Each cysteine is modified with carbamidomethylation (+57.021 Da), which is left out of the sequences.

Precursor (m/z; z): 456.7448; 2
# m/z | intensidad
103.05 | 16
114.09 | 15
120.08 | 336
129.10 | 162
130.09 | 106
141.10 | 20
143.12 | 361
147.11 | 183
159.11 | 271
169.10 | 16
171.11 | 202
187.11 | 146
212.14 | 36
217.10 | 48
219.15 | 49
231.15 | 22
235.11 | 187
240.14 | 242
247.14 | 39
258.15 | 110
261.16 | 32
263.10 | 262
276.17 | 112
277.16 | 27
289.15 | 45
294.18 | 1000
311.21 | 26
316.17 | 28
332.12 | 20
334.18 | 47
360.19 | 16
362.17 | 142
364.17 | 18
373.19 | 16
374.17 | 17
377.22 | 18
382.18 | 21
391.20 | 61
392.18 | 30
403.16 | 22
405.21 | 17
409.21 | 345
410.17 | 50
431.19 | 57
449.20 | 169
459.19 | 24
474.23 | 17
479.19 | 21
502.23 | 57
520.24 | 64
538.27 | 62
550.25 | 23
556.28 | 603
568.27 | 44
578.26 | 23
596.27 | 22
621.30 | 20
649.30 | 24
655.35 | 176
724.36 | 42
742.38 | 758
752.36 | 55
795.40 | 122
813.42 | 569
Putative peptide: VASVFDFK
ID confidence: very high
Competing matches: nothing close
Mods: none; Chemical formula: C44H65N9O12; Precursor mass error: -0.2 ppm; Explained intensity: 89%; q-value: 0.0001; Observed mass: 911.475 Da; Residues the ladder does not order: none
Identified fragments:
294.18 y2
742.38 y6
556.28 y4
813.42 y7
143.12 a2
409.21 y3
120.08 Imm-F
159.11 internal SV-CO
263.10 internal FD
240.14 b3-H2O
171.11 b2
235.11 internal FD-CO
147.11 y1
655.35 y5
449.20 internal SVFD
129.10 y1-H2O
187.11 internal SV
362.17 internal VFD
795.40 y7-H2O
276.17 y2-H2O
258.15 b3
130.09 y1-NH3
538.27 y4-H2O
391.20 y3-H2O
410.17 internal FDF
219.15 internal VF-CO
334.18 internal SVF
724.36 y6-H2O
247.14 internal VF
316.17 internal SVF-H2O
277.16 y2-NH3
405.21 internal ASVF
169.10 internal SV-H2O

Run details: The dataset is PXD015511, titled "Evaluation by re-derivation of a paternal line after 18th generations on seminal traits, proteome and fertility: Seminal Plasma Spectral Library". The origin of the sample is Oryctolagus cuniculus. Pooled seminal plasma was resolved by 1D SDS-PAGE into 5 slices, in-gel trypsin digested, and analysed by nano-LC (C18, 30 min gradient) on a TripleTOF 5600 in data-dependent acquisition for a spectral library. Conditions of this sample: strain: paternal line R; material: seminal plasma; extract: 1D SDS-PAGE gel slices, in-gel trypsin digest. The digesting enzyme was trypsin. The experiment used TripleTOF 5600 as its mass spectrometer.